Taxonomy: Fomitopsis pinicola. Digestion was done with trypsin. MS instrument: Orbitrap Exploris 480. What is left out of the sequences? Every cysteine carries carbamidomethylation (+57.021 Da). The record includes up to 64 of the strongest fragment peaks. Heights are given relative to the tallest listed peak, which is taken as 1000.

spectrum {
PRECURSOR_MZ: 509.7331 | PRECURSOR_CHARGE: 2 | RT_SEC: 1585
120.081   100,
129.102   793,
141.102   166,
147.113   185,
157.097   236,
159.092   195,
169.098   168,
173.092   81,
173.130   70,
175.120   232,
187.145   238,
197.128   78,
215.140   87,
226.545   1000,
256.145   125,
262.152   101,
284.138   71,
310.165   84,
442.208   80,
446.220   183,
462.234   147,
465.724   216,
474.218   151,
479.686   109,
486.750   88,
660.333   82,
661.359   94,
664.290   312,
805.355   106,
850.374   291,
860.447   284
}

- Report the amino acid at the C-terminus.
  Residue: arginine (R).

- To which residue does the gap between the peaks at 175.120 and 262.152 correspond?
  With a residue mass of 87.032, serine (S) matches the gap of 87.032.

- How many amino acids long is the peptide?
  Number of residues: 9.

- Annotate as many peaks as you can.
  - 141.10: a2
- 159.09: imm. W
- 169.10: b2
- 175.12: y1
- 262.15: y2
- 442.21: b4
- 462.23: y4
- 474.22: y8^2
- 664.29: y6
- 850.37: y7

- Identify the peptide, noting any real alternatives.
  APWSDAESR
ID confidence: very strong